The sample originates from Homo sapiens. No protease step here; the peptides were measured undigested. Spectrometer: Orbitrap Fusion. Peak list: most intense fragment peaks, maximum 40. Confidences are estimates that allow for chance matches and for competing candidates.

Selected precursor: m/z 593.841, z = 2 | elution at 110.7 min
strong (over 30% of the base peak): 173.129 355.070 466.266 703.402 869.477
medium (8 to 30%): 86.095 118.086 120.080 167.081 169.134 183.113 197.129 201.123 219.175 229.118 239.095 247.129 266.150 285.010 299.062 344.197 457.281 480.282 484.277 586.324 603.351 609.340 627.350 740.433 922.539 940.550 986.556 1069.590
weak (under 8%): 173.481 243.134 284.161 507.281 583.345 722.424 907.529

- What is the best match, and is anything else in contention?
  SLPSVPVFLEV
P(correct): 0.99

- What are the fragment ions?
  y6 at 703.40; b5-H2O at 466.27; a2 at 173.13; y2-H2O at 229.12; b10 at 1069.59; internal PSVPVF at 627.35; internal PVF at 344.20; y9 at 986.56; Imm-L/I at 86.10; b5 at 484.28; Imm-F at 120.08; internal PVFLE at 586.32; internal VP at 197.13; internal PSV-H2O at 266.15; b9 at 940.55; b2 at 201.12; y1 at 118.09; y2 at 247.13; internal PSVPV at 480.28; b2-H2O at 183.11; b9-H2O at 922.54; internal VP-CO at 169.13; internal PVFL at 457.28; internal LE at 243.13; y4 at 507.28; internal PSV at 284.16

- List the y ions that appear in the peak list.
  y1, y2, y4, y6 and y9.

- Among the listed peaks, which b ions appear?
  b2, b5, b9 and b10.

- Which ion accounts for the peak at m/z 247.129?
  m/z: 247.129 | Ion: y2 | Description: the last 2 residues (EV), charge 1+

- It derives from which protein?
  BBSome complex member BBS1 (BBS1, Q8NFJ9), residues 243 to 253.